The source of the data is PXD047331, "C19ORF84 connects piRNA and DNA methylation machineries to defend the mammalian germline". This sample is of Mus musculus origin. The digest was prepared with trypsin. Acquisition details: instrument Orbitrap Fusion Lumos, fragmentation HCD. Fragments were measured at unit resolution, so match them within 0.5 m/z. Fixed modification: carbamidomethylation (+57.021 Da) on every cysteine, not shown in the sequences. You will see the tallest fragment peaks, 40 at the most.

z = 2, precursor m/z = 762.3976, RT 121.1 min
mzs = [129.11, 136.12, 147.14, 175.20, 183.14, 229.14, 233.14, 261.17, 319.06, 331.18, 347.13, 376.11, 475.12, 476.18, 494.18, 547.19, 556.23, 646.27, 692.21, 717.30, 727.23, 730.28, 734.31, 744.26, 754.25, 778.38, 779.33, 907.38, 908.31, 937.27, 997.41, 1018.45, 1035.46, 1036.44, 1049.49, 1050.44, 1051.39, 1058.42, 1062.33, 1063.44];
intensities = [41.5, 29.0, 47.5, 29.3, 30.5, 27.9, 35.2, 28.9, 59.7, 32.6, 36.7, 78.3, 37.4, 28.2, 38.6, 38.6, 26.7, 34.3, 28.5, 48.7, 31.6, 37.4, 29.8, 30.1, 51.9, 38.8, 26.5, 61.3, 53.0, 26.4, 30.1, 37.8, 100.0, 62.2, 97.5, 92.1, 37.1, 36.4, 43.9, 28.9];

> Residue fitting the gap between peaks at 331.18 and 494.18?
The separation is 163.00, consistent with tyrosine (Y) at residue mass 163.06.

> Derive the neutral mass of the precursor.
From (m/z − 1.00728) × 2 we get 1522.781 Da.

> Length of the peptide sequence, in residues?
It contains 13 residues.

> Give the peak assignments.
y1 = 175.20, y3 = 331.18, y4 = 494.18, y7 = 778.38, y8 = 907.38, y9 = 1035.46, b2 = 229.14, b3 = 376.11, imm. Y = 136.12, y9 isotope = 1036.44

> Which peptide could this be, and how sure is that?
  LDFIQEANVYGVR: confident, 99%

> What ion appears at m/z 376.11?
m/z: 376.11 | Ion: b3 | Description: the first 3 residues (LDF), charge 1+

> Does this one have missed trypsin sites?
Missed cleavages: none.

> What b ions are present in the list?
b2 and b3.

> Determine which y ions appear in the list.
y1, y3, y4, y7, y8 and y9.